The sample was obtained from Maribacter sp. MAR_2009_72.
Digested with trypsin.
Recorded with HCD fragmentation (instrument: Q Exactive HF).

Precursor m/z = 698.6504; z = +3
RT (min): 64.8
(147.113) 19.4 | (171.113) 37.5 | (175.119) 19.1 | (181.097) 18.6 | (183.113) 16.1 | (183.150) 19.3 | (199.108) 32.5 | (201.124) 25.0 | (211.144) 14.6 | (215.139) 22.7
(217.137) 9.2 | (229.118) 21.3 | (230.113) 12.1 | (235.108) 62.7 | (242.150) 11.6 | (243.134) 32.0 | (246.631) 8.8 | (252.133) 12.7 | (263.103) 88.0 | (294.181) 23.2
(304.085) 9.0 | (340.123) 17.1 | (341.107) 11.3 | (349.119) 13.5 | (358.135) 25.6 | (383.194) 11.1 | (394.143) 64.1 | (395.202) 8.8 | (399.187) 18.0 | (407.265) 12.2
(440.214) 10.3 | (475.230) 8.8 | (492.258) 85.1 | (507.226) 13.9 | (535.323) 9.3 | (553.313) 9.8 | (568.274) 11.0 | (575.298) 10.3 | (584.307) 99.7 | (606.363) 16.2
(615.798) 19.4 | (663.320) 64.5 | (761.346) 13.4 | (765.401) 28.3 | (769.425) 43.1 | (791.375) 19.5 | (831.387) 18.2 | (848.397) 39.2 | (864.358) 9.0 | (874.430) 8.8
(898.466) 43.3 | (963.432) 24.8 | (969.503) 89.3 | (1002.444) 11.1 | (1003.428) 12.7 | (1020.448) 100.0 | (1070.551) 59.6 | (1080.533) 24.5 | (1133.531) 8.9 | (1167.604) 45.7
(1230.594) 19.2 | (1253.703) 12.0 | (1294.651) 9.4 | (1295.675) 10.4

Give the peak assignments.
{"y1 +R": 175.119, "y3 +GY": 395.202, "y4 +P": 492.258, "y4^2": 246.631, "y6 +GN": 663.320, "y7 +Q": 791.375, "y8 +G": 848.397, "y9 +N[Deamidated]": 963.432, "y10 +G": 1020.448, "y11 +L": 1133.531, "y12 +P": 1230.594, "y12^2": 615.798, "b2 +DF": 263.103, "b3 +M": 394.143, "b4 +I": 507.226, "b8": 864.358, "y4-NH3": 475.230, "y8-NH3": 831.387, "y10-NH3": 1003.428, "a2": 235.108, "int(LG)": 171.113, "int(PL-CO)": 183.150, "int(PL)": 211.144, "int(IQ)": 242.150, "int(QGGD)": 358.135, "int(GDPL)": 383.194, "int(PLGN[Deamidated]G)": 440.214, "int(PLGN[Deamidated]GQ)": 568.274}

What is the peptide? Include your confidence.
- DFMIQGGDPLGN[Deamidated]GQGNPGYR (almost certain)

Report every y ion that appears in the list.
y1, y3, y4, y6, y7, y8, y9, y10, y11 and y12.

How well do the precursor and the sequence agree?
Since the calculated m/z is 698.6497, the error works out to +1.0 ppm.